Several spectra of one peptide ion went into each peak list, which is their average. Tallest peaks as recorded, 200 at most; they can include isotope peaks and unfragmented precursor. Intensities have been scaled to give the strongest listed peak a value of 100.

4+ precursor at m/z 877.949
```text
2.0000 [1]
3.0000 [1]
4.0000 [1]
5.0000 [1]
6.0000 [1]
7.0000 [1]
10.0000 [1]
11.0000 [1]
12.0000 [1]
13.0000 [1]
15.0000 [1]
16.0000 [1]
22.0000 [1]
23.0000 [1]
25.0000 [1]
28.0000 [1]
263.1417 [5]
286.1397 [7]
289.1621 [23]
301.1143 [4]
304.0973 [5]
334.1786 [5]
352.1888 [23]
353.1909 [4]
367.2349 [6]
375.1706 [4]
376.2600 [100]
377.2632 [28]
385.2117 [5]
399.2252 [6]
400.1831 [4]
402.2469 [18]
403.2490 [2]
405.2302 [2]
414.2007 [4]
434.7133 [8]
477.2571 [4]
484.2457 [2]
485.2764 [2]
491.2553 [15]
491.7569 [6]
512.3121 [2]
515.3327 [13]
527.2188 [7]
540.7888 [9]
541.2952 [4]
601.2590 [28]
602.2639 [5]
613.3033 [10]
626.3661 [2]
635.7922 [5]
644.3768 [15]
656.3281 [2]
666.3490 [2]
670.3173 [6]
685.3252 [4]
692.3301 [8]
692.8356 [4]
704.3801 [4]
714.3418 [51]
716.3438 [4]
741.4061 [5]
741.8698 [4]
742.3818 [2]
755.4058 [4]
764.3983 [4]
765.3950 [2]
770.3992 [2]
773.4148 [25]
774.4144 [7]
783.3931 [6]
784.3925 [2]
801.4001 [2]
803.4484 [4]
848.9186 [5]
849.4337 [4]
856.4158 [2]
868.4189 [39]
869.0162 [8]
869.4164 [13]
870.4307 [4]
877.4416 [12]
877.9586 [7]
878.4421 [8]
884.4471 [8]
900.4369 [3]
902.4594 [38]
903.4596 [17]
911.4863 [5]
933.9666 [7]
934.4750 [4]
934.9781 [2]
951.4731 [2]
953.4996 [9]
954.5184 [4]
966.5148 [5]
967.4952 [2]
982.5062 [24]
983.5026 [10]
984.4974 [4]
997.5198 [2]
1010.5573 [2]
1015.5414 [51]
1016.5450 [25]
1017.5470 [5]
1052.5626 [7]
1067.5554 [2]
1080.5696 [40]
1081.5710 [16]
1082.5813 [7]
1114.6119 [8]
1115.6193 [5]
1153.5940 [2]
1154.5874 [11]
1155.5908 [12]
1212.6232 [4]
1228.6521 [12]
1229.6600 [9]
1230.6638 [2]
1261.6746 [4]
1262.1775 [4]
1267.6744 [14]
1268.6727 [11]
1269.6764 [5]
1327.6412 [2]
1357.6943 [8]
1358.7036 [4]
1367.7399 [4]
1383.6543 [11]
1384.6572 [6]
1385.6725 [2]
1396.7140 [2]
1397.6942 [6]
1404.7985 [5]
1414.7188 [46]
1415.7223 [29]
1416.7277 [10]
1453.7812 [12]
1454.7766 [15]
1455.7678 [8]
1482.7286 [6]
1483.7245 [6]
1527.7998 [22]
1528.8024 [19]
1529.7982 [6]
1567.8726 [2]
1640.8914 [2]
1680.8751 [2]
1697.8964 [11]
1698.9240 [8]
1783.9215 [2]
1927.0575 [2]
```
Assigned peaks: 289.16 is y2 | 402.25 is y3 | 515.33 is y4 | 644.38 is y5 | 773.41 is y6 | 902.46 is y7 | 1015.54 is y8 | 1114.61 is y9 | 1698.92 is y15 | 1927.06 is y17 | 1397.69 is y26++ | 982.51 is b9 | 1212.62 is b11 | 1327.64 is b12 | 742.38 is b14++ | 849.43 is b16++ | 385.21 is y3-NH3 | 626.37 is y5-H2O | 755.41 is y6-H2O | 884.45 is y7-H2O | 997.52 is y8-H2O | 1680.88 is y15-H2O | 783.39 is b15-NH3++ | 1067.56 is b21-NH3++ | 877.96 is p++++ | 286.14 is int DLG | 304.10 is int MDG | 367.23 is int PGLV | 399.23 is int DLGI | 613.30 is int PGLVMD | 403.25 is y3 iso1 | 774.41 is y6 iso1 | 903.46 is y7 iso1 | 983.50 is b9 iso1 | 984.50 is b9 iso2 | 1016.55 is y8 iso1 | 1017.55 is y8 iso2 | 1115.62 is y9 iso1
Peptide call: VR[Deamidated]DDDIPGLVMDGVVDLGIIGEN[Deamidated]VLEEELLNR
Assignment confidence: fairly high, 90%
Competing matches: VRDDDIPGLVMDGVVDLGIIGEN[Deamidated]VLEEELLN[Deamidated]R - very low, 10%
Positional isomers that this scan does not fully resolve.
Elemental formula: C151H250N38O55S
Calculated monoisotopic mass: 3507.7654 Da
Explained intensity: 30%
Bond coverage: 16 of 31
Protein: ATP phosphoribosyltransferase (hisG, P60757)
Residues: 53-84
Species: Escherichia coli
Order not shown by the fragments: V1-I6, P7-L9, V10-M11, G13-V14, G18-N23, N31-R32

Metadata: The sample comes from Escherichia coli. Dissociation method: HCD.